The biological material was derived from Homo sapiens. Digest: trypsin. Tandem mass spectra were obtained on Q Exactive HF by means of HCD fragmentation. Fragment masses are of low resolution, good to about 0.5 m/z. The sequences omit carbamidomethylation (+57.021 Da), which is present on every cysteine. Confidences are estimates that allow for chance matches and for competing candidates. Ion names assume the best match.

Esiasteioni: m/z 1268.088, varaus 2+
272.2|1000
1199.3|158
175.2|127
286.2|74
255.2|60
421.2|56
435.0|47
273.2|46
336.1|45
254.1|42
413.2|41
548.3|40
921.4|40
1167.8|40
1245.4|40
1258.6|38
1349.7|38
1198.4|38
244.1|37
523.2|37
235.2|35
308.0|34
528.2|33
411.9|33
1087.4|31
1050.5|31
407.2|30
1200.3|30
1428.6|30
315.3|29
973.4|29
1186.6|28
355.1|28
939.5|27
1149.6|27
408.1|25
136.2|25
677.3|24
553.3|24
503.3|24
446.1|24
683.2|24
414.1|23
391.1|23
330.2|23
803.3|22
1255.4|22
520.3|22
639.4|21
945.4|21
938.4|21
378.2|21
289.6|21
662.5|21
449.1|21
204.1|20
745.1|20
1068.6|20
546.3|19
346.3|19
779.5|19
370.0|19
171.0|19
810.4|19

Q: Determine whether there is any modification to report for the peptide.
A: The answer is no.

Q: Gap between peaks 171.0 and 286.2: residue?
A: Between the peaks lies a gap of 115.2, matching aspartate (D), for which the residue mass is 115.0.

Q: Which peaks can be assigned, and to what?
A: 136.2 imm Y, 171.0 b2, 175.2 y1, 254.1 y2-H2O, 255.2 y2-NH3, 272.2 y2, 286.2 b3, 421.2 a4, 520.3 a5, 548.3 b5, 662.5 y5, 921.4 y7, 945.4 a8, 973.4 b8, 1050.5 y8, 1087.4 b10, 1149.6 y9, 1186.6 b11, 1349.7 y11

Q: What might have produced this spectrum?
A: IGDYVQCHGGVSLVEQMFQDPR
Chance of being right: 0.99

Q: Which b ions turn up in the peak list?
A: b2, b3, b5, b8, b10 and b11.

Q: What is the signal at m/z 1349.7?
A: The ion y11 accounts for m/z 1349.7: the last 11 residues (SLVEQMFQDPR), charge 1+.

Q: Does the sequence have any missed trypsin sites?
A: Missed cleavages: none.

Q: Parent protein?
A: Histidine--tRNA ligase, mitochondrial (HARS2, P49590), residues 268 to 289.